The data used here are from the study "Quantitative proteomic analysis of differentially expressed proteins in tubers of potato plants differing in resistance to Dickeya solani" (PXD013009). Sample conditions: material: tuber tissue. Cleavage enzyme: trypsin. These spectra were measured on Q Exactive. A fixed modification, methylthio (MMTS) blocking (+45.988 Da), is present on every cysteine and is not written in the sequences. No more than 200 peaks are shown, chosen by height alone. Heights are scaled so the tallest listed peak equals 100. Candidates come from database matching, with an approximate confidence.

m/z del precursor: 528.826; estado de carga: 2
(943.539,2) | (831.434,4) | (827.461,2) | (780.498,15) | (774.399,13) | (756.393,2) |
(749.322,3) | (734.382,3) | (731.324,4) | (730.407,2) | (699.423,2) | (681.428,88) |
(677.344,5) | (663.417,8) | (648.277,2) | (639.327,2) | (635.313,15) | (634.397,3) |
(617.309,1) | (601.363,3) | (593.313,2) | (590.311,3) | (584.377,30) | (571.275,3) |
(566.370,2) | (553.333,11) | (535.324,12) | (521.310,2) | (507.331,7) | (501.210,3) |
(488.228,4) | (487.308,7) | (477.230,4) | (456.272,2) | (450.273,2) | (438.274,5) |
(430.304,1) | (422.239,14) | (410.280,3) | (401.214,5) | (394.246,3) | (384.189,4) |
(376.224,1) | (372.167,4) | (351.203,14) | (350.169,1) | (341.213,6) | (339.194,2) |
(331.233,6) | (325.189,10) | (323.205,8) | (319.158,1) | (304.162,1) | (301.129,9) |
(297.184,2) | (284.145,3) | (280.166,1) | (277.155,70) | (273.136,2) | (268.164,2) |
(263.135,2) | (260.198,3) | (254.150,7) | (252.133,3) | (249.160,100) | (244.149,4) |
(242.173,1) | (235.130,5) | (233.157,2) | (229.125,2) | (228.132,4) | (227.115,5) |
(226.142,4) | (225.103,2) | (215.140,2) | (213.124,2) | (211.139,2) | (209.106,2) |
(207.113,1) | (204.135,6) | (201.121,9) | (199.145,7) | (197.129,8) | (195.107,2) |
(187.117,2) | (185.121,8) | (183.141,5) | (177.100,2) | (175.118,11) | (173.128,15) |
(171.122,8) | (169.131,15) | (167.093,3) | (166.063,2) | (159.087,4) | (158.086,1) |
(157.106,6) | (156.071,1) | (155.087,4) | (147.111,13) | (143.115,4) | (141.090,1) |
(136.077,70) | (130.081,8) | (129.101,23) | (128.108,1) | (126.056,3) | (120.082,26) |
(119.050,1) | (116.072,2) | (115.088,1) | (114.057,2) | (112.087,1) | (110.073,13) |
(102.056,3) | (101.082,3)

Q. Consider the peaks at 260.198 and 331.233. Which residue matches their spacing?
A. The difference is 71.035, which corresponds to alanine (A), residue mass 71.037.

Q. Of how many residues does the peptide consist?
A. Peptide length = 10 residues.

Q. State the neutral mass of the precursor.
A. Applying (m/z − 1.00728) × 2 yields 1055.637 Da.

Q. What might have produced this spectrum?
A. IYVPPGVALK
Assignment confidence: secure, 99%

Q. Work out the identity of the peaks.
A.
  147.111 y1
  260.198 y2
  331.233 y3
  430.304 y4
  584.377 y6
  681.428 y7
  341.213 y7++
  780.498 y8
  277.155 b2
  376.224 b3
  129.101 y1-H2O
  249.160 a2
  197.129 internal VP
  252.133 internal PPG
  254.150 internal PGV
  325.189 internal PGVA
  351.203 internal VPPG
  422.239 internal PPGVA
  438.274 internal PGVAL
  535.324 internal PPGVAL
  136.077 Imm-Y
Likely also present: YHAEFTPVFSPER (3+), giving y1 175.118, b2 301.129, y2 304.162, b3 372.167, y3 401.214, b4 501.210, y5 635.313, b5 648.277, y6 734.382, b6 749.322, y7 831.434